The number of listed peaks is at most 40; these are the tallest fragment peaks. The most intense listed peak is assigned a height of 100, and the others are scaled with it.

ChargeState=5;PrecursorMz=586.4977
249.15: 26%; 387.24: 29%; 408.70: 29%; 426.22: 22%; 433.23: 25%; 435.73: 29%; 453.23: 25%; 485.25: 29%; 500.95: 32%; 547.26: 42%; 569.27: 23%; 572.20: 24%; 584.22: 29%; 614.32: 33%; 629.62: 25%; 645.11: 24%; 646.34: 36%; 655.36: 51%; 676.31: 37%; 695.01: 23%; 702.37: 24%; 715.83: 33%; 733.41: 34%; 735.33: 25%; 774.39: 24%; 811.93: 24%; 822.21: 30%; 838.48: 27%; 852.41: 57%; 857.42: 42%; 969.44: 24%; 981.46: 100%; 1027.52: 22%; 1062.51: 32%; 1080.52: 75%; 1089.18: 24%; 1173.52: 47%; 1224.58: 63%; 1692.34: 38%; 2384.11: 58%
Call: KPDVSHGEMVSGFGPIYNYKDTIVFK
Estimated probability: 60%
Runners-up: none found
Neutral mass: 2927.452 Da
Interpreted peaks:
249.15: 26% = ?; 387.24: 29% = ?; 408.70: 29% = ?; 426.22: 22% = ?; 433.23: 25% = ?; 435.73: 29% = ?; 453.23: 25% = ?; 485.25: 29% = ?; 500.95: 32% = y12^3; 547.26: 42% = ?; 569.27: 23% = YNYK internal; 572.20: 24% = ?; 584.22: 29% = ?; 614.32: 33% = ?; 629.62: 25% = ?; 645.11: 24% = ?; 646.34: 36% = b6-H2O; 655.36: 51% = ?; 676.31: 37% = ?; 695.01: 23% = ?; 702.37: 24% = ?; 715.83: 33% = ?; 733.41: 34% = ?; 735.33: 25% = ?; 774.39: 24% = ?; 811.93: 24% = ?; 822.21: 30% = ?; 838.48: 27% = ?; 852.41: 57% = ?; 857.42: 42% = ?; 969.44: 24% = ?; 981.46: 100% = b9; 1027.52: 22% = ?; 1062.51: 32% = b10-H2O; 1080.52: 75% = b10; 1089.18: 24% = ?; 1173.52: 47% = ?; 1224.58: 63% = b12; 1692.34: 38% = ?; 2384.11: 58% = ?

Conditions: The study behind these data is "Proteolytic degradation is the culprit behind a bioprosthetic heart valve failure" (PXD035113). Species: Homo sapiens. Protein digestion was performed with trypsin. Acquired on maXis.